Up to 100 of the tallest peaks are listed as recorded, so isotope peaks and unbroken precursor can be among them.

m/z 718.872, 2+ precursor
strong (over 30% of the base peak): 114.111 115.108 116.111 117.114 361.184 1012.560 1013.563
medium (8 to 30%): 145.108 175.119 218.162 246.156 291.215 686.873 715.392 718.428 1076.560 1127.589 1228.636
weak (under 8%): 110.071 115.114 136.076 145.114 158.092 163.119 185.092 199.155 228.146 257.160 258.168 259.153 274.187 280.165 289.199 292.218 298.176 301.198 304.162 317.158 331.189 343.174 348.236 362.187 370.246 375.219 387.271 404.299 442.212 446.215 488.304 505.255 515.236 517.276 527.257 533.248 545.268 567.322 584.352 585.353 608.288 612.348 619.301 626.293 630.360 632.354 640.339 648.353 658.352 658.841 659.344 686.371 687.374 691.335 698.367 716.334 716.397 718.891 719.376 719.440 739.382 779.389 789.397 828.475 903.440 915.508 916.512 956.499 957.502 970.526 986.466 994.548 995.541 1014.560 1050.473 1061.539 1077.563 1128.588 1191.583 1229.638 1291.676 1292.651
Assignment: [+144.1021]-TDPSIMGGM[+15.9949]IVR
ID confidence: 98%
PTMs: an iTRAQ 4-plex tag on the N-terminus and oxidation on M9; Chemical formula: C57[13C]3H105N16[15N]O19S2; Theoretical neutral mass: 1435.7285 Da; Source protein: ATP synthase peripheral stalk subunit OSCP, mitochondrial (Atp5po, Q9DB20); Location: 177-188; Protein's organism: Mus musculus; Stretches of unproven order: P3-S4
Assigned peaks: y1 175.119, y2 274.187, y3 387.271, y6 648.353, y7 779.389, y10 1076.560, y11 1191.583, b1 246.156, b2 361.184, b4 545.268, b5 658.352, b6 789.397, b8 903.440, b9 1050.473, y1-NH3 158.092, y2-NH3 257.160, y3-NH3 370.246, y4-NH3 517.276, y6-CH4SO 584.352, y7-CH4SO 715.392, y8-CH4SO 828.475, y9-CH4SO 915.508, y10-CH4SO 1012.560, y11-CH4SO 1127.589, b2-H2O 343.174, b4-H2O 527.257, b5-H2O 640.339, b9-CH4SO 986.466, a1 218.162, a5 630.360, prec-CH4SO++ 686.873, int. PSI-H2O 280.165, int. PSI 298.176, cleaved tag 145.108, tag reporter 114.111, tag reporter 115.108, tag reporter 115.114, tag reporter 116.111, tag reporter 117.114, b2 13C 362.187, y6-CH4SO 13C 585.353, prec-CH4SO++ 13C 687.374, y7-CH4SO 13C 716.397, y9-CH4SO 13C 916.512, y10-CH4SO 13C 1013.563, y10-CH4SO 13C2 1014.560, y10 13C 1077.563, y11-CH4SO 13C 1128.588

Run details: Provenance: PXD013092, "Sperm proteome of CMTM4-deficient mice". The sample was sourced from Mus musculus. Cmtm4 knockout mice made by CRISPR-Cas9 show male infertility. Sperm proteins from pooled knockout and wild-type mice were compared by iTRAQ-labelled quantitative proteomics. Digestion was done with trypsin. Instrument of acquisition: Q Exactive.